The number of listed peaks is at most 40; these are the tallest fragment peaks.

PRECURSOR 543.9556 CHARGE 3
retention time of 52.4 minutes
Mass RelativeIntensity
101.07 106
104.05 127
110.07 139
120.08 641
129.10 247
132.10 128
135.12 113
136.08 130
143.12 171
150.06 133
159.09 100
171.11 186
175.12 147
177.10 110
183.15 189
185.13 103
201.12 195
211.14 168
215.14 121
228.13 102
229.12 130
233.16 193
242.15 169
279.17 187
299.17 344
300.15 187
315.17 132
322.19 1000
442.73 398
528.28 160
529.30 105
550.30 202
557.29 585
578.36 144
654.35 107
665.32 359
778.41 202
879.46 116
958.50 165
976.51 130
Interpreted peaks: 175.12: y1, 322.19: y2, 550.30: y4, 665.32: y5, 778.41: y6, 879.46: y7, 976.51: y8, 557.29: b5, 654.35: b6, 958.50: y8-H2O, 528.28: y9-H2O++, 529.30: a5, 185.13: int(LA), 201.12: int(LD-CO), 215.14: int(TL), 229.12: int(LD), 120.08: imm F
Leading candidate: KDELAPPTLDLDFR
Assignment confidence: 0.99
Alternative assignments: none close
Modifications: none
Mass error: +2.4 ppm
Share of listed intensity explained: 53%
Bonds covered: 8 of 13
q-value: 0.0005
Protein match: Titin (Ttn, A2ASS6)
Protein positions: 18601-18614
Taxon: Mus musculus
Neutral mass: 1628.845 Da
Termini: one end was not made by the enzyme
Order not fixed by the main ion series: K1-A5, L11-D12

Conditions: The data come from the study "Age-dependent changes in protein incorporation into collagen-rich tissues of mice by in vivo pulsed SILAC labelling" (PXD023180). Species: Mus musculus. Conditions of this sample: treatment: pulsed SILAC heavy lysine diet. The sample was digested using trypsin. Fragmentation = HCD.